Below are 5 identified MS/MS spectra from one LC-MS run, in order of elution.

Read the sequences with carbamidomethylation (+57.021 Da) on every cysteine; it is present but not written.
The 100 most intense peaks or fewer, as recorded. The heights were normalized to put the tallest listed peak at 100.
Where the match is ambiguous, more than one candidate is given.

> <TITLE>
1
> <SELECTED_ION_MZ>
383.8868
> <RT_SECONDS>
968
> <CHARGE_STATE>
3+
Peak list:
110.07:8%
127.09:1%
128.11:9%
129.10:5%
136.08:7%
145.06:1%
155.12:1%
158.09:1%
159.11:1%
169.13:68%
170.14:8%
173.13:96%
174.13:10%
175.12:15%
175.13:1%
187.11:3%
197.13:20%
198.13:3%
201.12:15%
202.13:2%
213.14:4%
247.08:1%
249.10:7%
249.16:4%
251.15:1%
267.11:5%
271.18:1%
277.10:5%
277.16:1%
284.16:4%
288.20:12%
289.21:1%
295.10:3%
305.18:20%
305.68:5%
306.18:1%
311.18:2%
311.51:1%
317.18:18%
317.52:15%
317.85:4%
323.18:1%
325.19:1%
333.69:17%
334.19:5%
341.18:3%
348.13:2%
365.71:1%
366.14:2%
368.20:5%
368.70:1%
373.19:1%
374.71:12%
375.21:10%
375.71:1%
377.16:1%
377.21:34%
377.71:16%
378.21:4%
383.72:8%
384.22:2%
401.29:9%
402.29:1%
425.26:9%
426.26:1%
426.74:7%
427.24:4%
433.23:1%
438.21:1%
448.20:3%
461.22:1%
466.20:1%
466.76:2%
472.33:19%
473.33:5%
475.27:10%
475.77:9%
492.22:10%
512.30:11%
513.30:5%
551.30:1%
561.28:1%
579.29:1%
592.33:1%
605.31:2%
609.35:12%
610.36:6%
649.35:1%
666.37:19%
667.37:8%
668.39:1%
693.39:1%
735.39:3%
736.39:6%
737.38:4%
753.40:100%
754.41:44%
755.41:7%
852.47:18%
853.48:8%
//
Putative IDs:
1. TVPVSGPSHLR (confidence 99%)
PTMs: none; Protein: Putative hydrolase DDAH2 (DDAH2, O95865); Stretches of unproven order: T1-V2
Identified fragments:
mz,ion
110.07,immonium H
145.06,int SG
158.09,y(1)-NH3
159.11,int VS-CO
169.13,int VP-CO
170.14,int VP-CO M+1
173.13,a(2)
174.13,a(2) M+1
175.12,y(1)
187.11,int VS
197.13,int VP
198.13,int VP M+1
201.12,b(2)
202.13,b(2) M+1
213.14,y(3)++
251.15,int HL
271.18,y(2)-NH3
284.16,int PVS
288.20,y(2)
289.21,y(2) M+1
305.18,y(5)++
305.68,y(5)++ M+1
317.18,y(9)+++
317.52,y(9)+++ M+1
317.85,y(9)+++ M+2
333.69,y(6)++
334.19,y(6)++ M+1
341.18,int PVSG
368.20,y(7)-H2O++
368.70,y(7)-H2O++ M+1
377.21,y(7)++
377.71,y(7)++ M+1
378.21,y(7)++ M+2
425.26,y(3)
426.74,y(8)++
427.24,y(8)++ M+1
475.27,y(9)++
475.77,y(9)++ M+1
512.30,y(4)
513.30,y(4) M+1
592.33,y(5)-NH3
609.35,y(5)
610.36,y(5) M+1
666.37,y(6)
667.37,y(6) M+1
735.39,y(7)-H2O
753.40,y(7)
754.41,y(7) M+1
755.41,y(7) M+2
852.47,y(8)
853.48,y(8) M+1

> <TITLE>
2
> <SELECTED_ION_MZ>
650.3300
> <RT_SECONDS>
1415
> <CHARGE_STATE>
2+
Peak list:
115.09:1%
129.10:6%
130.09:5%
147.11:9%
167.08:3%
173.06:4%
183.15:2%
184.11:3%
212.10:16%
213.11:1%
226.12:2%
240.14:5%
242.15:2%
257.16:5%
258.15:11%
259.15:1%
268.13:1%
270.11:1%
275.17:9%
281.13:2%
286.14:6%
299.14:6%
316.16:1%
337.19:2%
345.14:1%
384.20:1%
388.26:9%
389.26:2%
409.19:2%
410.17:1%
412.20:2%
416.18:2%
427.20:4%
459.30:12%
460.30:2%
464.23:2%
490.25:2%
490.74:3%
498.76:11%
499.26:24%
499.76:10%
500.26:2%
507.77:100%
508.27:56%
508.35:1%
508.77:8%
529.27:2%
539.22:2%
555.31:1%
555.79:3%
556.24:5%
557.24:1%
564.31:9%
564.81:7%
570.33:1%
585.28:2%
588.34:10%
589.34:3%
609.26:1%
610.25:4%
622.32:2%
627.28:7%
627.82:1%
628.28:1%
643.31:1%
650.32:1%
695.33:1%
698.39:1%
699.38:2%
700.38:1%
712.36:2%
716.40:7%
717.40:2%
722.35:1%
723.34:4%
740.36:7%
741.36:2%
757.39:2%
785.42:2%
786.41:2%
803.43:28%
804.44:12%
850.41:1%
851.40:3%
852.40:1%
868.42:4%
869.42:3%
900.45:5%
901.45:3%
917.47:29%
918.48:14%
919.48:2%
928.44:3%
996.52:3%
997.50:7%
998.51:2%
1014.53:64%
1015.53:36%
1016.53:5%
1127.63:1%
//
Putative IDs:
1. GDLPNSQEALQK (confidence 90%)
PTMs: none; Protein: Putative hydrolase DDAH2 (DDAH2, O95865); Stretches of unproven order: G1-D2
Identified fragments:
mz,ion
129.10,y(1)-H2O
130.09,y(1)-NH3
147.11,y(1)
173.06,b(2)
184.11,int PN-CO
212.10,int PN
213.11,int PN M+1
242.15,int LQ
257.16,y(2)-H2O
258.15,a(3)
259.15,a(3) M+1
268.13,b(3)-H2O
275.17,y(2)
281.13,int PNS-H2O
286.14,b(3)
299.14,int PNS
345.14,int SQE
388.26,y(3)
389.26,y(3) M+1
416.18,int SQEA
427.20,int PNSQ
459.30,y(4)
460.30,y(4) M+1
498.76,y(9)-H2O++
499.26,y(9)-NH3++
499.76,y(9)-NH3++ M+1
500.26,y(9)-NH3++ M+2
507.77,y(9)++
508.27,y(9)++ M+1
508.77,y(9)++ M+2
555.31,y(10)-H2O++
555.79,y(10)-NH3++
556.24,int PNSQE
557.24,int PNSQE M+1
564.31,y(10)++
564.81,y(10)++ M+1
570.33,y(5)-H2O
588.34,y(5)
589.34,y(5) M+1
627.28,int PNSQEA
628.28,int PNSQEA M+1
698.39,y(6)-H2O
699.38,y(6)-NH3
700.38,y(6)-NH3 M+1
716.40,y(6)
717.40,y(6) M+1
785.42,y(7)-H2O
786.41,y(7)-NH3
803.43,y(7)
804.44,y(7) M+1
900.45,y(8)-NH3
901.45,y(8)-NH3 M+1
917.47,y(8)
918.48,y(8) M+1
919.48,y(8) M+2
996.52,y(9)-H2O
997.50,y(9)-NH3
998.51,y(9)-NH3 M+1
1014.53,y(9)
1015.53,y(9) M+1
1016.53,y(9) M+2

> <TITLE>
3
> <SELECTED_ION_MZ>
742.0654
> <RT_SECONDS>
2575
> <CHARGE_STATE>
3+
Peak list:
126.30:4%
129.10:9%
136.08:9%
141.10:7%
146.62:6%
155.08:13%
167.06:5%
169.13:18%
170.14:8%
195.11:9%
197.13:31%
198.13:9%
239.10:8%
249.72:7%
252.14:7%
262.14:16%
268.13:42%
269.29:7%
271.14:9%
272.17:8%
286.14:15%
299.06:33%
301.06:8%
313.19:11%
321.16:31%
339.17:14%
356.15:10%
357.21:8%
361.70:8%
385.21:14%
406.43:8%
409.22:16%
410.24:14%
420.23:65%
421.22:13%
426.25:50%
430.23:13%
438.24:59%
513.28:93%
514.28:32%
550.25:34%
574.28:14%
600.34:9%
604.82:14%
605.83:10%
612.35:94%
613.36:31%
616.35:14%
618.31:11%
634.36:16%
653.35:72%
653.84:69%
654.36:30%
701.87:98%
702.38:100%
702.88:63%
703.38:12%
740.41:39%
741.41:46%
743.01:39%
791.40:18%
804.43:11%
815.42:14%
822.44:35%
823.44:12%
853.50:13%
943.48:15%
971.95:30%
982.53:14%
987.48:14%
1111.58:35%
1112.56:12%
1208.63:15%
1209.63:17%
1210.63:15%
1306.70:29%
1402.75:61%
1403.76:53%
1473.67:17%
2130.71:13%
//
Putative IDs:
1. STPVPGPSVPPPEELQVSPGPR (confidence 99%)
PTMs: none; Protein: Host cell factor 1 (HCFC1, P51610); Stretches of unproven order: S1-P3, P5-V9, P19-G20, P21-R22
Identified fragments:
mz,ion
155.08,int PG
169.13,int PV-CO
195.11,int PP
197.13,int PV
198.13,int PV M+1
268.13,b(3)-H2O
272.17,y(2)
286.14,b(3)
339.17,int PGPS
356.15,int PEE
357.21,a(4)
361.70,y(7)-H2O++
385.21,b(4)
409.22,y(4)-NH3
426.25,y(4)
438.24,int PGPSV
513.28,y(5)
514.28,y(5) M+1
550.25,int PPPEE
604.82,y(11)++
612.35,y(6)
653.35,y(12)++
701.87,y(13)++
702.38,y(13)++ M+1
702.88,y(13)++ M+2
703.38,y(13)++ M+3
740.41,y(7)
804.43,b(9)-H2O
822.44,b(9)
823.44,b(9) M+1
853.50,y(8)
982.53,y(9)
1111.58,y(10)
1208.63,y(11)
1209.63,y(11) M+1
1210.63,y(11) M+2
1402.75,y(13)
1403.76,y(13) M+1

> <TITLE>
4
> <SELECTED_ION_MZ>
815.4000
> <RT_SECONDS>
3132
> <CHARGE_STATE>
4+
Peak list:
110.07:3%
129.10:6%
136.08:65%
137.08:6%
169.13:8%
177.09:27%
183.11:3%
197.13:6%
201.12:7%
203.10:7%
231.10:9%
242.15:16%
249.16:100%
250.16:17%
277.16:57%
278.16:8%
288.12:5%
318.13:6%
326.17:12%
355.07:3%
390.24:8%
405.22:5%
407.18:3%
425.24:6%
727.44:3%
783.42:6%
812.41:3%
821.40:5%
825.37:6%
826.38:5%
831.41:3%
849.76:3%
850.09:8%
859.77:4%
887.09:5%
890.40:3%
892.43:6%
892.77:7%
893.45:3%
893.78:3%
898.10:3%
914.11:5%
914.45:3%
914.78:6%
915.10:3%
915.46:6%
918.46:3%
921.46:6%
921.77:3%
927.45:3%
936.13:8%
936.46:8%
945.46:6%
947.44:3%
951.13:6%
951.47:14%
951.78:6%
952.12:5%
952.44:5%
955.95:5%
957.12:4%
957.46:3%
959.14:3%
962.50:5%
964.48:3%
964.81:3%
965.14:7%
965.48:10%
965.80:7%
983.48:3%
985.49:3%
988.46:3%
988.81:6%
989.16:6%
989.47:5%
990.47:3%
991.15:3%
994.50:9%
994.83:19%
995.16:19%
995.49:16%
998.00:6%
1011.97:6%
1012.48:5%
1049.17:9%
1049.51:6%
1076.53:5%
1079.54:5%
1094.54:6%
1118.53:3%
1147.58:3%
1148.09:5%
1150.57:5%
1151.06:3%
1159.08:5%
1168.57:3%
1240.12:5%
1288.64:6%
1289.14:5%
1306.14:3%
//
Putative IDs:
1. LYLQMWEHYAAGN[+0.9840]KPDHMIKPVEVTESA (confidence 90%)
PTMs: deamidation on N13; Protein: UDP-N-acetylglucosamine--peptide N-acetylglucosaminyltransferase 110 kDa subunit (OGT, O15294); Stretches of unproven order: Q4-E7, A11-K20, P21-E23, T25-E26, S27-A28
Identified fragments:
mz,ion
110.07,immonium H
136.08,immonium Y
137.08,immonium Y M+1
169.13,int PV-CO
177.09,y(2)
183.11,int VT-H2O
197.13,int PV
201.12,int VT
203.10,int TE-CO
231.10,int TE
242.15,int LQ
249.16,a(2)
250.16,a(2) M+1
277.16,b(2)
278.16,b(2) M+1
288.12,y(3)-H2O
318.13,int MW
326.17,int PVE
390.24,b(3)
405.22,int YLQ
407.18,y(4)
425.24,int PVEV
831.41,y(8)
918.46,b(23)+++
947.44,b(7)-NH3
951.47,b(24)+++
957.12,y(25)+++
957.46,y(25)+++ M+1
962.50,y(18)++
964.48,b(7)
989.47,y(19)-NH3++
994.83,y(26)+++
995.16,y(26)+++ M+1
995.49,y(26)+++ M+2
998.00,y(19)++
1049.17,y(27)+++
1049.51,y(27)+++ M+1
1079.54,y(20)++
1148.09,y(21)++

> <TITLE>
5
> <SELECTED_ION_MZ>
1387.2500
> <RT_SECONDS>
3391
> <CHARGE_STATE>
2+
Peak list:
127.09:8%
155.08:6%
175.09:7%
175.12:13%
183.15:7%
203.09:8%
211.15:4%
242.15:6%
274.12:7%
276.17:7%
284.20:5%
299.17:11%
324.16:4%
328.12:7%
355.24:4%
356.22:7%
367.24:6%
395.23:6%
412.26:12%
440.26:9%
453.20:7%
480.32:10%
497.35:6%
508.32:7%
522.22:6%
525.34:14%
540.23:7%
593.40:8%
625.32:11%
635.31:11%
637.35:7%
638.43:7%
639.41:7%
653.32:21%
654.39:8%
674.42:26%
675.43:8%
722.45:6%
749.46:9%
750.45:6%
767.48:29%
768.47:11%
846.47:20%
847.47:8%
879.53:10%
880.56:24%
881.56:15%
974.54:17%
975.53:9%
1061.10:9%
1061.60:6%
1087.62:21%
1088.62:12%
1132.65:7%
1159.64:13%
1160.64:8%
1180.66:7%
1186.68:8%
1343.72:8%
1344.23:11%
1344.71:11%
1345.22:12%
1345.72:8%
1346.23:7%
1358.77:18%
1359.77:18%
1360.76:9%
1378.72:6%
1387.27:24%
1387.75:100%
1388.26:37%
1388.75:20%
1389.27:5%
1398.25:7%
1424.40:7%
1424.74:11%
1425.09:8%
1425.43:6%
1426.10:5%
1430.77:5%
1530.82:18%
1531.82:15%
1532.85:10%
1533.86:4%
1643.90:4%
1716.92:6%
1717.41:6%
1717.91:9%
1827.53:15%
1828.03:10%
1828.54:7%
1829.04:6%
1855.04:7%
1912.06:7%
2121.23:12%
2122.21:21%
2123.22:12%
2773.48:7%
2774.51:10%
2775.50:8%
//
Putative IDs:
1. PPEESLPLGPLLGDTAVIQGDTALITR (confidence 90%)
PTMs: none; Protein: Putative hydrolase DDAH2 (DDAH2, O95865); Stretches of unproven order: P1-E3, P7-L11, G13-D14, T15-A16, G20-D21, T22-I25
Identified fragments:
mz,ion
175.12,y(1)
276.17,y(2)
299.17,int IQG
324.16,b(3)
412.26,int AVIQ
453.20,b(4)
522.22,b(5)-H2O
540.23,b(5)
625.32,a(6)
635.31,b(6)-H2O
653.32,b(6)
674.42,y(6)
675.43,y(6) M+1
846.47,y(8)
847.47,y(8) M+1
974.54,y(9)
1061.10,y(21)++
1061.60,y(21)++ M+1
1087.62,y(10)
1088.62,y(10) M+1
1186.68,y(11)
1358.77,y(13)
1378.72,prec-NH3++
1387.27,prec++
1530.82,y(15)
1531.82,y(15) M+1
1643.90,y(16)
2121.23,y(21)

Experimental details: Sampled organism(s): Homo sapiens. Ion dissociation was performed by HCD.